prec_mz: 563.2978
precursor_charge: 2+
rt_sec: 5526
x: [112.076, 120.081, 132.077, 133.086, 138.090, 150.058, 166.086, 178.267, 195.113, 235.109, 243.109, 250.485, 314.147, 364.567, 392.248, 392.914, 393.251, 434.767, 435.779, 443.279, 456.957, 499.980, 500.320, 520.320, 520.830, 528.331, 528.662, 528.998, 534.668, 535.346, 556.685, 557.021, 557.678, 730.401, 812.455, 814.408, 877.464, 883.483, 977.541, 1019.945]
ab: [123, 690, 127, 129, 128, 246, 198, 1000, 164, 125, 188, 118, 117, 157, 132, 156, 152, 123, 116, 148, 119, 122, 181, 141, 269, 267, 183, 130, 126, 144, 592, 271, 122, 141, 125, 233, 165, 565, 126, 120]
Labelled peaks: immonium F = 120.081 | y1 = 150.058 | b2 = 243.109 | b3 = 314.147 | b6 = 730.401 | y6 = 812.455 | b7 = 877.464 | y7 = 883.483
Leading candidate: NQAIRFFVM (prob. 0.99)
Calculated monoisotopic mass: 1124.5801 Da; Precursor error: +0.9 ppm; Intensity explained: 26%; Cleavages seen: 5 of 8; Source protein: Tricarboxylate transport protein, mitochondrial (SLC25A1, P53007); Taxon: Homo sapiens; Precursor neutral mass: 1124.581 Da; Order not fixed by the main ion series: N1-Q2, I4-F6

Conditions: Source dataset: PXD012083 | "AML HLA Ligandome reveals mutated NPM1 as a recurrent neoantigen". The biological material was derived from Homo sapiens. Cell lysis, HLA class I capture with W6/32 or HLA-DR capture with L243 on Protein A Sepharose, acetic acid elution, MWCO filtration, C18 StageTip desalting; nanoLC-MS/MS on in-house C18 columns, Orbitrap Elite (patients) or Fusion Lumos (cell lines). The sample: clinical group: acute myeloid leukemia; extract: HLA-bound peptides (immunoprecipitation). Data were acquired on peptides that had not been treated with a protease. Precursors were fragmented using HCD.